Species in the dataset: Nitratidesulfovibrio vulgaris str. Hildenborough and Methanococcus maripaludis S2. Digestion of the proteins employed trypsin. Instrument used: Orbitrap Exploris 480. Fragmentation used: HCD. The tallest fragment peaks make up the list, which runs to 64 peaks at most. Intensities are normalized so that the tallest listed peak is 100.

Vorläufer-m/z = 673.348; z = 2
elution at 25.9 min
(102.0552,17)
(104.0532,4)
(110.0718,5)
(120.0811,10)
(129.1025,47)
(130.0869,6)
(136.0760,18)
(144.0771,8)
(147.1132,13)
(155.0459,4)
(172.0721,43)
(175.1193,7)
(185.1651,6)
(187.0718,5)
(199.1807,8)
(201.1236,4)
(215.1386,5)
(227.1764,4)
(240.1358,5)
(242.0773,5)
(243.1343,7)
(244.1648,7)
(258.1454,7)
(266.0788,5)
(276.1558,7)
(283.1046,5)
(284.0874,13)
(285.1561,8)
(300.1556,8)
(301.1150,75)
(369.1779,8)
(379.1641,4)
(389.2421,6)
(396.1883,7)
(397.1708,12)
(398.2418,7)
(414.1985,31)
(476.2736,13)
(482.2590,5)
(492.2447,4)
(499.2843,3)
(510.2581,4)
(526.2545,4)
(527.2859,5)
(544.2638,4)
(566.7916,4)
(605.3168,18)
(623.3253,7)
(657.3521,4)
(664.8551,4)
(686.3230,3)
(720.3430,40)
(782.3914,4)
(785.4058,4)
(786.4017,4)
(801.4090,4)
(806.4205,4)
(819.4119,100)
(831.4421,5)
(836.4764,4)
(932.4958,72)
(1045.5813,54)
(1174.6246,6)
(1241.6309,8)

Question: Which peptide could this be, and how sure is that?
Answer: NGELIVDESLEK, near certain

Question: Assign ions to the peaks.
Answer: {"102.0552": "imm E", "129.1025": "y1-H2O", "130.0869": "y1-NH3", "144.0771": "a2", "147.1132": "y1", "155.0459": "b2-NH3", "172.0721": "b2", "187.0718": "internal GE", "199.1807": "internal LI-CO", "201.1236": "internal SL", "215.1386": "internal EL-CO", "227.1764": "internal LI", "243.1343": "internal EL", "258.1454": "y2-H2O", "276.1558": "y2", "283.1046": "b3-H2O", "284.0874": "b3-NH3", "300.1556": "internal GEL", "301.1150": "b3", "389.2421": "y3", "396.1883": "b4-H2O", "397.1708": "b4-NH3", "414.1985": "b4", "476.2736": "y4", "510.2581": "b5-NH3", "527.2859": "b5", "605.3168": "y5", "720.3430": "y6", "801.4090": "y7-H2O", "819.4119": "y7", "932.4958": "y8", "1045.5813": "y9", "1174.6246": "y10"}